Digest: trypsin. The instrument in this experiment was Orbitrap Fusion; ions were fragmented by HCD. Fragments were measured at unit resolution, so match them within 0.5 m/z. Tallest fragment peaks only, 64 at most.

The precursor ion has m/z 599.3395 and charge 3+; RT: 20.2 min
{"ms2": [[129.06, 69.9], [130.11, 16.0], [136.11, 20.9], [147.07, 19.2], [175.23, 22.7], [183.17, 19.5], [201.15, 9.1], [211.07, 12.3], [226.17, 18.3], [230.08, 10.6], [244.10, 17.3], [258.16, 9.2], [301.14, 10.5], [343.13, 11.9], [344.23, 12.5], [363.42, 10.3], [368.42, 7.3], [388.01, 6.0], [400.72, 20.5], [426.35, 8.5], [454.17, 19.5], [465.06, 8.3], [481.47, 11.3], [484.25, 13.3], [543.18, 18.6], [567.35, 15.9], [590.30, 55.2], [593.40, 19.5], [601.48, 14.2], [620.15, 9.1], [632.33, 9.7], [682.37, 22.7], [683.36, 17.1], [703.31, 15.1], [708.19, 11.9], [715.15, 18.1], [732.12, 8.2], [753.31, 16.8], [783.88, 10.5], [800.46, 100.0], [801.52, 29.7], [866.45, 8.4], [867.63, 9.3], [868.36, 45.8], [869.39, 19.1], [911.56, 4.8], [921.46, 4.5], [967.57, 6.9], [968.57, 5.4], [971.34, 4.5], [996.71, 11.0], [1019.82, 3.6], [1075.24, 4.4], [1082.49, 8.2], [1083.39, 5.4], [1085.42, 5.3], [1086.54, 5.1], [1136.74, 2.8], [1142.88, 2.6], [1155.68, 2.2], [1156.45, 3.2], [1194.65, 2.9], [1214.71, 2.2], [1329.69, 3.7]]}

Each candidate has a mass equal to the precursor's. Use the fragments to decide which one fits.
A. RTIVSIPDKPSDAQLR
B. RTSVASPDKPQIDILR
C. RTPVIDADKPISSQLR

Candidate C: RTPVIDADKPISSQLR. The b and y ions that match come to 5 for A, 4 for B and 13 for C.

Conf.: 99%
Identified fragments:
175.23,y1
590.30,y5
703.31,y6
800.46,y7
400.72,y7 2+
465.06,y8 2+
481.47,y13 3+
258.16,b2
454.17,b4
567.35,b5
682.37,b6
753.31,b7
868.36,b8
996.71,b9
911.56,y8-NH3
129.06,a1
230.08,a2
593.40,p-H2O 3+
801.52,y7 13C
869.39,b8 13C